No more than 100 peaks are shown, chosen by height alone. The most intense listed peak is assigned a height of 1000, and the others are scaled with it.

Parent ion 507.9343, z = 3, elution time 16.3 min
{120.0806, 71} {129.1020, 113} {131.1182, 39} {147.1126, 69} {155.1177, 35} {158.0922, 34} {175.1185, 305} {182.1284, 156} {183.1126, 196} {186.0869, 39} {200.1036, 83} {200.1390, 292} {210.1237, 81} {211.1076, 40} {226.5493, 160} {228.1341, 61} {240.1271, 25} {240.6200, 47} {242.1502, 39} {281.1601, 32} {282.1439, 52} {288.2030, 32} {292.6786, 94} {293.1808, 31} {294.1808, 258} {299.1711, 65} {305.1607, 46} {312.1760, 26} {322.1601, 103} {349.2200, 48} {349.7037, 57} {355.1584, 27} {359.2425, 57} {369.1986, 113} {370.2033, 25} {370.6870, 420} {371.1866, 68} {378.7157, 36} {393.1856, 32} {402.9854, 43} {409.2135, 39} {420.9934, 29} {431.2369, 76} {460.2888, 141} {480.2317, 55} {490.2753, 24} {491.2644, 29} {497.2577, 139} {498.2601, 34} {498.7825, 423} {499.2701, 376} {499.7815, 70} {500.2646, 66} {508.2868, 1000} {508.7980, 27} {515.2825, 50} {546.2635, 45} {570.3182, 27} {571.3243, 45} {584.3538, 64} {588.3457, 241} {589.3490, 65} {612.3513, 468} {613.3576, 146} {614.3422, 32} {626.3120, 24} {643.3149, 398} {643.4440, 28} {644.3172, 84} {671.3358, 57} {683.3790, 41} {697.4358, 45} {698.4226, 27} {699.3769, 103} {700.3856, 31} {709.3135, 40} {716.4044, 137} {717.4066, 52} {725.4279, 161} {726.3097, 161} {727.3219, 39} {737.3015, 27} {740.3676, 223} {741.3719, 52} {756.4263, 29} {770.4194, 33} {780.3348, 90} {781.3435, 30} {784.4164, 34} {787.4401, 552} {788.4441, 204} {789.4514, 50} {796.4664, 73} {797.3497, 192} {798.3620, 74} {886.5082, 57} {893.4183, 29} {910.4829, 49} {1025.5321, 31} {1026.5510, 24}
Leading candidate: GGRVEIIANDQGHR
Assignment confidence: 99%
Other contenders: none in contention
Calculated monoisotopic mass: 1520.7808 Da
Precursor error: +0.2 ppm
Intensity explained: 24%
Backbone bonds with an ion: 9 of 13
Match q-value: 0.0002
Measured neutral mass: 1520.781 Da
Order taken from the database: G1-R3, V4-E5, N9-D10
Marked peaks: y1-NH3 (158.0922) | y1 (175.1185) | y4-NH3 2+ (240.6200) | y2 (312.1760) | y6-NH3 2+ (355.1584) | y3 (369.1986) | y3 iso1 (370.2033) | y4-NH3 (480.2317) | y4 (497.2577) | y4 iso1 (498.2601) | b5 (499.2701) | a6 (584.3538) | b6 (612.3513) | b6 iso1 (613.3576) | y11 2+ (626.3120) | a7 (697.4358) | y6-NH3 (709.3135) | b7 (725.4279) | y7-NH3 (780.3348) | y7-NH3 iso1 (781.3435) | b8 (796.4664) | y7 (797.3497) | y8-NH3 (893.4183) | b10 (1025.5321)
Apparently also in the isolation window: QVAQQTALR [z=2] - b2 (228.1341) | y2 (288.2030) | b3 (299.1711) | y4 (460.2888) | y5 (588.3457) | y6 (716.4044) | y7 (787.4401) | y8 (886.5082)

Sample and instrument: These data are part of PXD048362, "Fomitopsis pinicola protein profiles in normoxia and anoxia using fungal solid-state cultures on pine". The sample was obtained from Fomitopsis pinicola. Proteins were cut into peptides with trypsin. Measured on Orbitrap Exploris 480.